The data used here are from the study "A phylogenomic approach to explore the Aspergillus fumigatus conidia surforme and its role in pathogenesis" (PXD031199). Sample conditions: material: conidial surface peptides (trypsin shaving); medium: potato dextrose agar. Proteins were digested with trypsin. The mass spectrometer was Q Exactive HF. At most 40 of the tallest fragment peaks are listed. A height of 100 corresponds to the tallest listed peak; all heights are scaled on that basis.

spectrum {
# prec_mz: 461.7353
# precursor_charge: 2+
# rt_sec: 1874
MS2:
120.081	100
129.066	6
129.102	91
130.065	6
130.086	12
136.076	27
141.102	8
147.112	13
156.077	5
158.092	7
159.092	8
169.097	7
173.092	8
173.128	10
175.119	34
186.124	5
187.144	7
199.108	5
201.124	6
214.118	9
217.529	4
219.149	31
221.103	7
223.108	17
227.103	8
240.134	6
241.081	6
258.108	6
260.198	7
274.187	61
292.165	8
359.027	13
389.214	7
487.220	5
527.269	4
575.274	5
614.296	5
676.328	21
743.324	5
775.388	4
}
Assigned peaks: 120.081 imm F, 158.092 y1-NH3, 173.092 TA internal, 173.128 VT-CO internal, 175.119 y1, 201.124 VT internal, 219.149 a2, 274.187 y2, 389.214 y3, 487.220 y4-NH3, 575.274 y5, 676.328 y6, 775.388 y7
Sequence: FVTADDVR
Estimated confidence: 0.99
Modifications: none | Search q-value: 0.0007 | Precursor neutral mass: 921.456 Da | Termini: one end was not made by the enzyme